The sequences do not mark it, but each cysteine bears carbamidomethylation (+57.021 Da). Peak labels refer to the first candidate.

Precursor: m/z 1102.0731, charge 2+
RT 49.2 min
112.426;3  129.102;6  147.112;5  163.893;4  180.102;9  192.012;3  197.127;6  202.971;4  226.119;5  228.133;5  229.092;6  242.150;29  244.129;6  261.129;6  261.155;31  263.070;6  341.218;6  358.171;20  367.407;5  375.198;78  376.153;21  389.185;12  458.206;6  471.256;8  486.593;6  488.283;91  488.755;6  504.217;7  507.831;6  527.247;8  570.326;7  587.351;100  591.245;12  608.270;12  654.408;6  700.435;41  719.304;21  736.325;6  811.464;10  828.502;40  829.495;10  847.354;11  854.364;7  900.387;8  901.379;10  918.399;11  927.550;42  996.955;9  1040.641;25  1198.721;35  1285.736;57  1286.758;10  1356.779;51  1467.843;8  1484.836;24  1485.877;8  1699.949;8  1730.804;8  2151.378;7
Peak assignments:
ion	m/z
y1 +K	147.112
y2 +N	261.155
y3 +N	375.198
y4 +I	488.283
y5 +V	587.351
y6 +I	700.435
y7 +Q	828.502
y8 +V	927.550
y9 +I	1040.641
y11 +GT	1198.721
y12 +S	1285.736
y13 +A	1356.779
y14 +Q	1484.836
y16 +SQ	1699.949
b3 +GAL	242.150
b4 +M(+15.99)	389.185
b5 +D	504.217
b6 +S	591.245
b7 +Q	719.304
b8 +Q	847.354
b9 +A	918.399
y1-H2O	129.102
y2-NH3	244.129
y3-NH3	358.171
y4-NH3	471.256
y5-NH3	570.326
y7-NH3	811.464
y14-NH3	1467.843
b6-CH4SO	527.247
b9-H2O	900.387
b9-NH3	901.379
internal VQ	228.133
internal NN	229.092
internal M(+15.99)D	263.070
internal IVQ	341.218
internal LM(+15.99)D	376.153
Matches:
1. GALM(+15.99)DSQQASGTIVQIVINNK, probability 99%
Formula: C92H159N27O33S
Calculated monoisotopic mass: 2202.1314 Da
Precursor error: +0.1 ppm
Bonds covered: 17 of 20
Protein: Chordin-like protein 1 (CHRDL1, Q9BU40)
Protein positions: 233-253
Measured neutral mass: 2202.132 Da

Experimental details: The sample is from Homo sapiens. The enzyme used for digestion was trypsin. Fragmentation technique: HCD.